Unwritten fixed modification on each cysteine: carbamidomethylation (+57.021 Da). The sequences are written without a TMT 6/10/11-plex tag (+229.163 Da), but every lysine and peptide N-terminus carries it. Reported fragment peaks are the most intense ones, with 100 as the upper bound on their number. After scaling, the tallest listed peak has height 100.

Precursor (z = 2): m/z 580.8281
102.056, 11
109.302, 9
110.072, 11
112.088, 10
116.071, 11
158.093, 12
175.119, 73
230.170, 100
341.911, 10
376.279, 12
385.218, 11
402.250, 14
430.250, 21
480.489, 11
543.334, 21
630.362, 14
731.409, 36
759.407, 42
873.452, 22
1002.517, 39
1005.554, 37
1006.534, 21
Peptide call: AEISELNR
Confidence: 98%
Also possible: none found
Chemical formula: C46[13C]4H86N13[15N]O17
Share of listed intensity explained: 67%
Bonds covered: 5 of 7
Source protein: Keratin, type II cytoskeletal 72 (KRT72, Q14CN4)
Protein positions: 341-348
Ions assigned: {"imm E": 102.06, "imm R-17": 112.09, "y1-17": 158.09, "y1": 175.12, "tag ion": 230.17, "y3-17": 385.22, "y3": 402.25, "b2": 430.25, "b3": 543.33, "b4": 630.36, "y6": 731.41, "b5": 759.41}

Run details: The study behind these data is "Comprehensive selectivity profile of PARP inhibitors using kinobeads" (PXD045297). Sample species: Homo sapiens. Kinobeads competition pull-down with PARP inhibitors (olaparib, talazoparib, niraparib) in a lysate mix of human cell lines and placenta, in a 9-point dose-response with TMT quantification. The aim is to find kinase off-targets of each inhibitor. Enzyme used for proteolysis: trypsin.